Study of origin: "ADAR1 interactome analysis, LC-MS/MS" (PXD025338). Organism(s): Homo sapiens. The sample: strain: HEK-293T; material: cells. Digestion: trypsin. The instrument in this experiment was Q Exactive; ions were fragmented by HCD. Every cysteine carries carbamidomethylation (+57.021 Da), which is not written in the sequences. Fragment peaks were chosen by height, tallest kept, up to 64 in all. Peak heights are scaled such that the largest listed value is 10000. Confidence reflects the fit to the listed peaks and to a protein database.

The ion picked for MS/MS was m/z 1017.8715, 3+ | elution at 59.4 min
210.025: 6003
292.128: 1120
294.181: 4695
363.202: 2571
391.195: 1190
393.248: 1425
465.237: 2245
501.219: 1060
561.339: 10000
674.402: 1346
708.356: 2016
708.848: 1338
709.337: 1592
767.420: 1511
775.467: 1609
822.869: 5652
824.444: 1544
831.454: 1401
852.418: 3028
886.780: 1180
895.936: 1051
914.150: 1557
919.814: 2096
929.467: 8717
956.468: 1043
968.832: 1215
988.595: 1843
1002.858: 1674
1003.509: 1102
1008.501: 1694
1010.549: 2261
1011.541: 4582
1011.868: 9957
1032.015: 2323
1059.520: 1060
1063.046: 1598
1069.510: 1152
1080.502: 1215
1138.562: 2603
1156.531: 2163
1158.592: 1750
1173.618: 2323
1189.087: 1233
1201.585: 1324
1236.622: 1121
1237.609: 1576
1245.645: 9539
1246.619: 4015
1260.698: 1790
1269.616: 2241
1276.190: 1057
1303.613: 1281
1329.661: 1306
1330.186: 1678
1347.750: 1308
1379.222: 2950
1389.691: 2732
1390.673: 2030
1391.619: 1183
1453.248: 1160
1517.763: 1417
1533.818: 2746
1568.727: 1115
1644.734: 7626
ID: no reliable match